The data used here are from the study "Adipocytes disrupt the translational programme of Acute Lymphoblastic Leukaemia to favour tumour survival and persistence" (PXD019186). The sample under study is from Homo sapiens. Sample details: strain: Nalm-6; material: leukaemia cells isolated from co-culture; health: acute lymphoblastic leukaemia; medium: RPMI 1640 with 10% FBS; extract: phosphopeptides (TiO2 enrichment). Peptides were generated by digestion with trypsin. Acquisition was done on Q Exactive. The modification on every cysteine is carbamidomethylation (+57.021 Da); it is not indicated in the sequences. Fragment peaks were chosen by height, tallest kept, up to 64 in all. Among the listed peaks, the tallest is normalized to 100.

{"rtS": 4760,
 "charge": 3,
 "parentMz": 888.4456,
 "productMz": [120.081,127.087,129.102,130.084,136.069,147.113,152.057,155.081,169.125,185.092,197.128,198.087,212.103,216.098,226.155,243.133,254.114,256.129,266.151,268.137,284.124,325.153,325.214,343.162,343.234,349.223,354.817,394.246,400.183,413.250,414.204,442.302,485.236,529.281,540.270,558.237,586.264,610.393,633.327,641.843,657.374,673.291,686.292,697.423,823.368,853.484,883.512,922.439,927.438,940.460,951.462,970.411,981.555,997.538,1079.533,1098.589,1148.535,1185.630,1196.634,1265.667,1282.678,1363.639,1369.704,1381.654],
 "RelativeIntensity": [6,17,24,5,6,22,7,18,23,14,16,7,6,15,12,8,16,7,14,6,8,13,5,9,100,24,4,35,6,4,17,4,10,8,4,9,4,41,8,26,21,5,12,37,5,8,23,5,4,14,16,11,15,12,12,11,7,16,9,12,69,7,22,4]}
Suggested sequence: KPPAPPS[Phospho]PVQSQSPSTNWSPAVPVK (confidence 0.99)
Mods: phosphorylation on S7
Formula: C117H184N31O38P
Precursor error: -0.2 ppm
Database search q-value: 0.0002
Protein match: Serine/arginine repetitive matrix protein 1 (SRRM1, Q8IYB3)
Protein positions: 763-787
Taxon: Homo sapiens
Measured neutral mass: 2662.315 Da
Fragment annotation: y3 = 343.234, y12 = 1282.678, y6 = 610.393, y7 = 697.423, b4 = 394.246, y12++ = 641.843, y1-H2O = 129.102, y8 = 883.512, y13 = 1369.704, y1 = 147.113, b7-H3PO4 = 657.374, b9 = 951.462, internal PV = 197.128, y11 = 1185.630, internal QS = 216.098, b10-H3PO4 = 981.555, internal PPA = 266.151, internal SP = 185.092, y9 = 997.538, b2 = 226.155, internal PPS[Phospho]PVQ = 686.292, b10 = 1079.533, y12-NH3 = 1265.667, y10 = 1098.589, b12-H3PO4 = 1196.634, b9-H3PO4 = 853.484, y12-NH3++ = 633.327, b11-H2O = 1148.535, internal SPA = 256.129, b13-H2O = 1363.639, internal QS-H2O = 198.087, internal SQSP = 400.183, internal PSTNWS = 673.291, y1-NH3 = 130.084, b10++ = 540.270, y4 = 442.302, b13 = 1381.654, internal PSTNW = 586.264